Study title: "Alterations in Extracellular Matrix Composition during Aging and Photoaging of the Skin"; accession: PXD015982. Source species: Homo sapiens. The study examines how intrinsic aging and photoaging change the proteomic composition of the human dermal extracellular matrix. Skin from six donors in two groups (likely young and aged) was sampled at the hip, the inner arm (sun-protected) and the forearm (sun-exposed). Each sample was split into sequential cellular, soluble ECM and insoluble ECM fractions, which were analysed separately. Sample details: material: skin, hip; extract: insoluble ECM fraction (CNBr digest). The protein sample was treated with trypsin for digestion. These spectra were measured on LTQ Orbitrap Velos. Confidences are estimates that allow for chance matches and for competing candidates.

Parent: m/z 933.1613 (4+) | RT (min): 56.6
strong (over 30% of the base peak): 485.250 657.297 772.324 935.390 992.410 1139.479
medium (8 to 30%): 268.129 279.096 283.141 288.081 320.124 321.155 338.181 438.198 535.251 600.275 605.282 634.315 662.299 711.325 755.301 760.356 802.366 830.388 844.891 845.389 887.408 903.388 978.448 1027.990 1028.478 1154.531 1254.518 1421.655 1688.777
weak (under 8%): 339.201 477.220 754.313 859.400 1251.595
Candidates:
#1 GPQGHQGPAGPP[Oxidation]GPP[Oxidation]GPP[Oxidation]GP[Oxidation]PGVSGGGYDFGYDGDFYR | 0.35
#2 GPQGHQGPAGP[Oxidation]PGPP[Oxidation]GPP[Oxidation]GPP[Oxidation]GVSGGGYDFGYDGDFYR | 0.35
#3 anything else | 0.30
Too few site-determining ions to place the modification firmly.
Neutral mass: 3728.616 Da
Peak annotations for the first candidate: 268.129 is int. GPP[Oxidation], 279.096 is int. YD, 283.141 is b3, 288.081 is int. DGD, 320.124 is int. DFG, 321.155 is y2-NH3, 338.181 is y2, 438.198 is int. P[Oxidation]GPP[Oxidation]G, 477.220 is b5, 485.250 is y3, 535.251 is int. PP[Oxidation]GPP[Oxidation]G, 600.275 is y4, 605.282 is b6, 657.297 is y5, 662.299 is b7, 711.325 is b16++, 754.313 is y6-H2O, 755.301 is y6-NH3, 772.324 is y6, 830.388 is b9, 844.891 is b19++, 845.389 is b19++ isotope, 887.408 is b10, 935.390 is y7, 978.448 is b22++, 992.410 is y8, 1027.990 is b23++, 1139.479 is y9, 1154.531 is b13, 1251.595 is b14, 1254.518 is y10, 1421.655 is b16, 1688.777 is b19